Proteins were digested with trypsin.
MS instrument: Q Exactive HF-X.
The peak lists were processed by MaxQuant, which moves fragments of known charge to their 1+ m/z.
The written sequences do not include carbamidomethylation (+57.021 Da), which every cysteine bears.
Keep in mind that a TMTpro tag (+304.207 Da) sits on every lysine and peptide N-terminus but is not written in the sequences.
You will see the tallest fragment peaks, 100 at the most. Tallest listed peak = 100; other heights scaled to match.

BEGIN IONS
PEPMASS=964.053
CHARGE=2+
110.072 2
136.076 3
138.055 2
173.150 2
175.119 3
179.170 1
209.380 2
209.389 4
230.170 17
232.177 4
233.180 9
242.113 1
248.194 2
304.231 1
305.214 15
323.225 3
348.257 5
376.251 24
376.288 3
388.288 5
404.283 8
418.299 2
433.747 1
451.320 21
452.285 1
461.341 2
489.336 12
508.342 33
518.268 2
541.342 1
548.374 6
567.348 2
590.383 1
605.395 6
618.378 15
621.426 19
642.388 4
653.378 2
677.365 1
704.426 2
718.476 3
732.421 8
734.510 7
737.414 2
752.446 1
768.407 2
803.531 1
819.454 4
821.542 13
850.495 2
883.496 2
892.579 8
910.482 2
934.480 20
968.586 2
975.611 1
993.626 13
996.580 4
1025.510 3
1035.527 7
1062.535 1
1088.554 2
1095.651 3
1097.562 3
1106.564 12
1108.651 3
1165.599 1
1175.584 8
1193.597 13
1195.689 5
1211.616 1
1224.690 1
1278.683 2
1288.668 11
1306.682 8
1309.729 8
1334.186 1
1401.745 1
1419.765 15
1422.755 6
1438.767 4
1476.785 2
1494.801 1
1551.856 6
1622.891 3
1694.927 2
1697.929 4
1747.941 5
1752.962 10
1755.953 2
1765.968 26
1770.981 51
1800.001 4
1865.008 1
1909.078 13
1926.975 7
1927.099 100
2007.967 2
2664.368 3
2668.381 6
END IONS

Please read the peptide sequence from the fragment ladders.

The uncharged mass of the precursor at m/z 964.053 (2+) is 1926.091 Da.

y ladder, read from the C-terminal end, beginning with water plus a proton (19.018):
y1 451.320: +432.302 = K(+304.21)
y2 508.342: +57.022 = G
y3 621.426: +113.084 = L/I
y4 734.510: +113.084 = L/I
y5 821.542: +87.032 = S
y6 892.579: +71.037 = A
y7 993.626: +101.047 = T
y8 1108.651: +115.025 = D
y9 1195.689: +87.038 = S
y10 1309.729: +114.040 = N
y11 1438.767: +129.038 = E
y12 1551.856: +113.089 = L/I
Spacing between the final y ion and MH+: 375.24 = A with the terminal +304.21

b-ion ladder, read starting at the N-terminus, from a single proton (1.007):
b1 376.251: +375.244 = A with the terminal +304.21
b2 489.336: +113.085 = L/I
b3 618.378: +129.042 = E
b4 732.421: +114.043 = N
b5 819.454: +87.033 = S
b6 934.480: +115.026 = D
b7 1035.527: +101.047 = T
b8 1106.564: +71.037 = A
b9 1193.597: +87.033 = S
b10 1306.682: +113.085 = L/I
b11 1419.765: +113.083 = L/I
b12 1476.785: +57.020 = G
From the last b ion up to MH+ less water: 432.30 = K(+304.21)

The matching peptide is ALENSDTASLLGK; 1926.092 Da is its calculated mass. The masses do not tell L from I, so that choice is not read from the ladders.

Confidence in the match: very strong, 99%
Annotated peaks:
305.214 → whole tag
348.257 → a1
376.251 → b1
451.320 → y1
461.341 → a2
489.336 → b2
508.342 → y2
590.383 → a3
618.378 → b3
621.426 → y3
704.426 → a4
732.421 → b4
734.510 → y4
803.531 → y5-H2O
819.454 → b5
821.542 → y5
892.579 → y6
934.480 → b6
975.611 → y7-H2O
993.626 → y7
1035.527 → b7
1088.554 → b8-H2O
1106.564 → b8
1108.651 → y8
1165.599 → a9
1175.584 → b9-H2O
1193.597 → b9
1195.689 → y9
1278.683 → a10
1288.668 → b10-H2O
1306.682 → b10
1309.729 → y10
1401.745 → b11-H2O
1419.765 → b11
1438.767 → y11
1476.785 → b12
1551.856 → y12
1927.099 → p